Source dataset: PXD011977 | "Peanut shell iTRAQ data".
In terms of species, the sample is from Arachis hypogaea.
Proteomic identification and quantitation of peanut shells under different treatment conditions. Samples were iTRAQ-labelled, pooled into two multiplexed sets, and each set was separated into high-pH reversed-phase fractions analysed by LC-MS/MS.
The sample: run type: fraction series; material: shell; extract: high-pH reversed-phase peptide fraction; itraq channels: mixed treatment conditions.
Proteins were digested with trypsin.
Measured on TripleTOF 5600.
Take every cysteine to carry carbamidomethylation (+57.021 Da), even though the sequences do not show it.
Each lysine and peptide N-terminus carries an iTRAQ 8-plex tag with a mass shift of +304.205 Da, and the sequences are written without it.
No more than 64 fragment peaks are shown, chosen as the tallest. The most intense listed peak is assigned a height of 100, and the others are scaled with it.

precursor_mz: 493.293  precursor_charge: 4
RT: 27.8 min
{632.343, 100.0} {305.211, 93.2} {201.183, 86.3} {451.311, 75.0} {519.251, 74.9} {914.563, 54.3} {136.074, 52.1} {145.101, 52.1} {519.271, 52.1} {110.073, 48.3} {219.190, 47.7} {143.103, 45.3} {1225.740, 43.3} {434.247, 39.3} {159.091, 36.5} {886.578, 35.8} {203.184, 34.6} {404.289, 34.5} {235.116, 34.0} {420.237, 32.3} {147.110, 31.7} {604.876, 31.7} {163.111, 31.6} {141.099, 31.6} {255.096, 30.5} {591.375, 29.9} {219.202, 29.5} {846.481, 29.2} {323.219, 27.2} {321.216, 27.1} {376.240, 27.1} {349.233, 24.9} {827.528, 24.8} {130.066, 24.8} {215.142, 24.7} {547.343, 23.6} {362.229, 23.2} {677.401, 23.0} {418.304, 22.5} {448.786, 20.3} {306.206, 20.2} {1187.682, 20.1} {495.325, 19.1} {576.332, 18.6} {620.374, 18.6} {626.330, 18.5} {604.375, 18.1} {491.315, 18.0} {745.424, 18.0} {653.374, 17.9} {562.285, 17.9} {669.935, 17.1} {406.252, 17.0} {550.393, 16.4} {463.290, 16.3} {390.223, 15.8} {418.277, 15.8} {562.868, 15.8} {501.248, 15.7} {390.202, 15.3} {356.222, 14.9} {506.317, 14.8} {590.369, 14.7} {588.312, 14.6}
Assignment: VLRPGSPITLIETNR
Probability: 99%
Modified residues: only the fixed ones
Chemical formula: C80[13C]7H152N25[15N]O25
Calculated monoisotopic mass: 1969.1627 Da
Bonds covered: 8 of 14
Taxon: Arachis hypogaea
Order taken from the database: V1-G5, T13-R15
Matched peaks:
- whole tag, 305.211
- y3, 390.202
- b6-18^2, 448.786
- y4-18, 501.248
- b7^2, 506.317
- y4, 519.251
- b8^2, 562.868
- b9-18^2, 604.375
- b9-17^2, 604.876
- y5, 632.343
- b10^2, 669.935
- y6, 745.424
- b5, 827.528
- y7, 846.481
- a6, 886.578
- b6, 914.563
- b9, 1225.740